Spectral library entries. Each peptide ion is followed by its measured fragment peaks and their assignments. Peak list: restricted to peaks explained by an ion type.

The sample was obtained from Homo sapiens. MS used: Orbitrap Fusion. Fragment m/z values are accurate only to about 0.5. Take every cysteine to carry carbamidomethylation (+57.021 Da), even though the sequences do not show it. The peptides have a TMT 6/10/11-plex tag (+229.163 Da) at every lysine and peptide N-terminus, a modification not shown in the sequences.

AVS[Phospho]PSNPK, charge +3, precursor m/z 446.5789
237.17/82 "y2++",283.61/6 "b4-H3PO4++",294.14/41 "y3++",327.13/2 "b5-H3PO4++",367.16/10 "b5-H2O++"
384.20/26 "b6-H3PO4++",386.25/3 "y5++",424.15/81 "b6-H2O++",433.14/13 "b6++ or b7-H3PO4++",440.71/35 "precursor-H2O+++"
469.22/5 "b3-H3PO4+",473.28/100 "y2+",474.24/5 "y2+ isotope",567.19/3 "b3+",587.31/4 "y3+"
653.24/2 "b5-H3PO4+",733.27/11 "b5-H2O+",751.24/13 "b5+",767.30/4 "b6-H3PO4+",865.35/22 "b6+"
866.37/2 "b6+ isotope"
Estimated probability: 99%

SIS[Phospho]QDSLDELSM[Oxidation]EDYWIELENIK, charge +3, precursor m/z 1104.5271
159.01/26 "W immonium",376.24/100 "y1+",377.19/19 "y1+ isotope",430.11/16 "b2+",489.22/25 "y2+"
499.20/18 "b3-H3PO4+",603.33/44 "y3+",604.23/15 "y3+ isotope",627.25/9 "b4-H3PO4+",714.39/10 "y4-H2O+"
732.36/51 "y4+",733.36/14 "y4+ isotope",742.30/16 "b5-H3PO4+",822.22/9 "b5-H2O+",840.22/18 "b5+"
845.41/29 "y5+",846.47/19 "y5+ isotope",914.33/10 "y12++",942.40/11 "b7-H3PO4+",956.47/12 "y6-H2O+"
974.43/41 "y6+",975.50/32 "y6+ isotope",1040.34/14 "b7+",1057.36/38 "b8-H3PO4+",1087.59/29 "y7+"
1088.50/17 "y7+ isotope",1155.47/18 "b8+",1156.42/15 "b8+ isotope",1256.64/11 "y8-NH3+",1273.51/25 "y8+"
1274.55/20 "y8+ isotope",1284.39/24 "b9+",1285.50/14 "b9+ isotope",1299.53/23 "b10-H3PO4+",1300.42/16 "b10-H3PO4+ isotope"
1397.60/20 "b10+"
Estimated probability: 90%
Also possible: S[Phospho]ISQDSLDELSM[Oxidation]EDYWIELENIK, 10%

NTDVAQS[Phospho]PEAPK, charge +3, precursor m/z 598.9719
237.22/4 "y2++",376.29/7 "y1+",385.73/38 "y5++",420.21/6 "y6-H3PO4++",455.31/2 "y2-H2O+"
464.17/20 "b7-H3PO4++",469.17/8 "y6++",473.23/100 "y2+",474.23/4 "y2+ isotope",484.26/4 "y7-H3PO4++"
512.80/10 "b8-H3PO4++",533.11/11 "y7++",544.24/15 "y3+",545.43/3 "y3+ isotope",560.31/13 "b3+"
577.21/11 "b9-H3PO4++",592.95/3 "precursor-H2O+++",612.76/34 "b10-H3PO4++",626.29/13 "b9++",659.29/14 "b4+"
660.24/2 "b4+ isotope",661.76/36 "b10++",673.31/5 "y4+",730.29/22 "b5+",731.32/2 "b5+ isotope"
770.37/11 "y5+",771.35/2 "y5+ isotope",858.40/19 "b6+",859.25/3 "b6+ isotope",927.43/21 "b7-H3PO4+"
928.35/2 "b7-H3PO4+ isotope",1025.35/3 "b7+"
Estimated probability: 99%